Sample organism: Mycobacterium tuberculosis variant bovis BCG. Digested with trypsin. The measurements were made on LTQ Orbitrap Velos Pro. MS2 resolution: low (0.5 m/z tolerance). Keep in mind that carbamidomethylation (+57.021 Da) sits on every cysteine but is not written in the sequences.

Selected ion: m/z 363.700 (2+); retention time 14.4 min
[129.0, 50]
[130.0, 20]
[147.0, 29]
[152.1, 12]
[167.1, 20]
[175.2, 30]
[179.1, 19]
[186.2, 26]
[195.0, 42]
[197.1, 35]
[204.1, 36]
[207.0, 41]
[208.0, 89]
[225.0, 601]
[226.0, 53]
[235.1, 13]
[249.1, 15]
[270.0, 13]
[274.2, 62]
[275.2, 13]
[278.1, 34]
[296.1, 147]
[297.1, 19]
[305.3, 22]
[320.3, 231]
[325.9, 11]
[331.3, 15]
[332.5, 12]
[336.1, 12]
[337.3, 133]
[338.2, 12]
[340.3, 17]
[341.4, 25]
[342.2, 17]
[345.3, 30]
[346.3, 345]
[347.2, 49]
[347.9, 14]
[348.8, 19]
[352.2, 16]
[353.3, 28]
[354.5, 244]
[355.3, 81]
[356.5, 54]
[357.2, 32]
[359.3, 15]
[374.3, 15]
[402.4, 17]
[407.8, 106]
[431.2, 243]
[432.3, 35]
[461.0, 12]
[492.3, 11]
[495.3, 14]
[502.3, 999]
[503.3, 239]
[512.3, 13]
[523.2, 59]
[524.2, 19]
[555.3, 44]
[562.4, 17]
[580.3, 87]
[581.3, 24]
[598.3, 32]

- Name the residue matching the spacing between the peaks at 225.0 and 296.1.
  The residue matching the gap of 71.1 is alanine (A), residue mass 71.0.

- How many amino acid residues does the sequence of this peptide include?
  8 amino acid residues.

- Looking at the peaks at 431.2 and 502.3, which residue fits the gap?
  The interval measures 71.1 and matches alanine (A), residue mass 71.0.

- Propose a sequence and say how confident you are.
    SHAGGLGK - near certain, 99%

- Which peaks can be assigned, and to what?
  - y1-H2O, 129.0
- y1, 147.0
- y2-H2O, 186.2
- a2, 197.1
- y2, 204.1
- b2-H2O, 207.0
- b2-NH3, 208.0
- b2, 225.0
- b3-H2O, 278.1
- b3, 296.1
- y7^2+, 320.3
- p-H2O^2+, 354.5
- y5, 431.2
- y5 isotope, 432.3
- y6, 502.3
- y6 isotope, 503.3
- b6, 523.2
- b6 isotope, 524.2
- b7, 580.3
- b7 isotope, 581.3